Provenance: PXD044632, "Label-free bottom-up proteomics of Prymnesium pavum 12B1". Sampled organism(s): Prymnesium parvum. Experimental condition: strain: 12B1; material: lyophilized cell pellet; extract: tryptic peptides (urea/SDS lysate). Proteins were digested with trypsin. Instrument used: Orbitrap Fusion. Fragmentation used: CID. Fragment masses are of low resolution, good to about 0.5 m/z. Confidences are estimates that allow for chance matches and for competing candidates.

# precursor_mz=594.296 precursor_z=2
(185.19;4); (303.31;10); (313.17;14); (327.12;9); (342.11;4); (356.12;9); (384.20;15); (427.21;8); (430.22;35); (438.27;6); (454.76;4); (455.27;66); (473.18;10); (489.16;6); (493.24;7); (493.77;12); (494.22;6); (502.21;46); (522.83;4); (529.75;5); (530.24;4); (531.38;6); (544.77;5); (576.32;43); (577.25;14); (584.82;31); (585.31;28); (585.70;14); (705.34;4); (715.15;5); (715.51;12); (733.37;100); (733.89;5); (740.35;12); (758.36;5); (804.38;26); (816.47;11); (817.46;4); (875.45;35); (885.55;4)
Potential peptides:
#1 AIQAAPDTSDAK: fairly confident
PTMs: none
Chemical formula: C49H82N14O20
Calculated monoisotopic mass: 1186.5830 Da
Taxon: Prymnesium parvum
Stretches of unproven order: A1-I2, P6-K12
Peak identities:
(185.19;4) (b2); (303.31;10) (?); (313.17;14) (b3); (327.12;9) (?); (342.11;4) (?); (356.12;9) (?); (384.20;15) (b4); (427.21;8) (a5); (430.22;35) (?); (438.27;6) (b5-NH3); (454.76;4) (?); (455.27;66) (b5); (473.18;10) (?); (489.16;6) (?); (493.24;7) (y10-H2O²⁺); (493.77;12) (?); (494.22;6) (?); (502.21;46) (y10²⁺); (522.83;4) (?); (529.75;5) (?); (530.24;4) (?); (531.38;6) (?); (544.77;5) (?); (576.32;43) (?); (577.25;14) (?); (584.82;31) (precursor-H2O²⁺); (585.31;28) (?); (585.70;14) (?); (705.34;4) (?); (715.15;5) (?); (715.51;12) (?); (733.37;100) (y7); (733.89;5) (?); (740.35;12) (a8); (758.36;5) (?); (804.38;26) (y8); (816.47;11) (?); (817.46;4) (?); (875.45;35) (y9); (885.55;4) (?)